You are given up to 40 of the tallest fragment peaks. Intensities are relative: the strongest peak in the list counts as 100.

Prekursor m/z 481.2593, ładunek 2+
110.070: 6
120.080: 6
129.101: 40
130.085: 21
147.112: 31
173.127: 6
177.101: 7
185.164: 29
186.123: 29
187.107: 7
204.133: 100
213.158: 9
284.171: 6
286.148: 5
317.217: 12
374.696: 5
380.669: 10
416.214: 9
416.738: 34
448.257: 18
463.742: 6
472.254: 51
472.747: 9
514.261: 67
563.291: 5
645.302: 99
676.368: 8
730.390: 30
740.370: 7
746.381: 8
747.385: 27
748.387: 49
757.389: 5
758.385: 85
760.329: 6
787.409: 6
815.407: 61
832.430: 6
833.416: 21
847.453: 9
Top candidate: ERLDMIGK
Match probability: 99%
Other candidates: none in contention
Modified residues: none | Theoretical neutral mass: 960.5063 Da | Share of listed intensity explained: 76% | Backbone bonds with an ion: 6 of 7 | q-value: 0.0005 | Neutral mass: 960.504 Da
Ion assignments:
y1-H2O: 129.101
y1-NH3: 130.085
y1: 147.112
y2-H2O: 186.123
y2-NH3: 187.107
y2: 204.133
b2: 286.148
y3: 317.217
y7^2+: 416.738
y4: 448.257
precursor-H2O^2+: 472.254
precursor-NH3^2+: 472.747
b4: 514.261
b5: 645.302
y6: 676.368
a6: 730.390
b6-H2O: 740.370
b6: 758.385
a7: 787.409
b7: 815.407

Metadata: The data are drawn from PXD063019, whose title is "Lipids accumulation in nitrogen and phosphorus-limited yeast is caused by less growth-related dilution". Species in the dataset: Yarrowia lipolytica and Rhodotorula toruloides. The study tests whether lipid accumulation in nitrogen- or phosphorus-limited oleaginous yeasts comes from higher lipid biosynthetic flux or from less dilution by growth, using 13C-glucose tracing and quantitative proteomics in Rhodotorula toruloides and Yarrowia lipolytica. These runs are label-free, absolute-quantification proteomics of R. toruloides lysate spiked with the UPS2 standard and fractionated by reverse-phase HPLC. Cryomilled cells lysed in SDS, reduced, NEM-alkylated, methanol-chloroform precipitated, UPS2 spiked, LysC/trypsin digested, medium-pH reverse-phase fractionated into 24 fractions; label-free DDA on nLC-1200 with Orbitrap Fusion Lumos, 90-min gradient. Sample conditions: strain: IFO0880; material: cells; method: label-free data-dependent acquisition, Orbitrap Fusion Lumos. Cleaved with trypsin. Fragmentation type: HCD.